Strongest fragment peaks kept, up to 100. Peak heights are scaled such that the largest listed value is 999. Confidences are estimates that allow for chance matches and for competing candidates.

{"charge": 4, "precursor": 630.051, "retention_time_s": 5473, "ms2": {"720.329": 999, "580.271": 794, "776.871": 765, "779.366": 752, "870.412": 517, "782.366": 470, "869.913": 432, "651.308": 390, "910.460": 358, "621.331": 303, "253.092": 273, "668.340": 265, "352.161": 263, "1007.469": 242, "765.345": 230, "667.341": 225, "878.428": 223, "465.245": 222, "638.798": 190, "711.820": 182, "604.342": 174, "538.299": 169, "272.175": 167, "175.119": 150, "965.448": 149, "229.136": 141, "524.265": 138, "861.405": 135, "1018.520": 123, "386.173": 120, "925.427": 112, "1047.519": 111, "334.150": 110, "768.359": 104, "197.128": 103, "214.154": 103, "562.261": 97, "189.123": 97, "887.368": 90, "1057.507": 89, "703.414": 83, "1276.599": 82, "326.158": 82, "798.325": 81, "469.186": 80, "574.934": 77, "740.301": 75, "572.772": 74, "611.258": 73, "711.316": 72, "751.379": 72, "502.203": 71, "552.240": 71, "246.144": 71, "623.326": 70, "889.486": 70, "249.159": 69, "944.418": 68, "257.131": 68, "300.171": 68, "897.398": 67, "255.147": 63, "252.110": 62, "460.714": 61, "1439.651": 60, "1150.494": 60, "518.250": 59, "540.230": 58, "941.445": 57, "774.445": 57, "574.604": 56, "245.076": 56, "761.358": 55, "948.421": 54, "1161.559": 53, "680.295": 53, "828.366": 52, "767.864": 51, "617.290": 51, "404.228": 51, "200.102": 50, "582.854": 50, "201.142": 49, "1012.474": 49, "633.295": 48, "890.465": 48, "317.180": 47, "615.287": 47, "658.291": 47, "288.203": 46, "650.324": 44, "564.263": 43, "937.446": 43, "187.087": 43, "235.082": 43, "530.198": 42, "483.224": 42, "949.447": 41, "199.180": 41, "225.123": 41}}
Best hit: HDVLDAQWLYDNHKDESYLR
Conf.: 99%
Modifications: none; Elemental formula: C112H161N31O36; Monoisotopic mass: 2516.1721 Da; Share of listed intensity explained: 68%; Bond coverage: 17 of 19; From protein: H/ACA ribonucleoprotein complex subunit DKC1 (DKC1, O60832); Residues: 264-283; Neutral mass: 2516.175 Da; Residues whose order the peaks leave open: H1-D2, S17-Y18
Fragment assignments:
- y1, 175.12
- int(AQ), 200.10
- b2-H2O, 235.08
- int(DE), 245.08
- int(NH), 252.11
- b2, 253.09
- int(WL-CO), 272.18
- y2, 288.20
- int(WL), 300.17
- b6++, 326.16
- b3-H2O, 334.15
- b3, 352.16
- b4, 465.25
- b8++, 483.22
- y12+++, 518.25
- y8++, 524.27
- int(YDNH), 530.20
- y4, 538.30
- b5-H2O, 562.26
- y9-NH3++, 572.77
- b5, 580.27
- b6-H2O, 633.30
- y10++, 638.80
- b6, 651.31
- y5, 667.34
- y11-NH3++, 711.82
- y11++, 720.33
- b7-H2O, 761.36
- y6-NH3, 765.35
- y12-H2O++, 767.86
- y12-NH3++, 768.36
- y12++, 776.87
- b7, 779.37
- y6, 782.37
- y13-NH3++, 861.41
- y13++, 869.91
- y13++ isotope, 870.41
- y7, 910.46
- y14-NH3++, 925.43
- a8, 937.45
- b8-NH3, 948.42
- b8, 965.45
- y8, 1047.52
- y9, 1161.56
- y10, 1276.60
- y11, 1439.65

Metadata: Sample origin: Homo sapiens. Experimental condition: strain: K562; treatment: none (nuclear proteome); extract: nuclear extract, FASP digest; method: label-free, SAX fractionation; fraction: SAX pH 3. Dissociation method: HCD.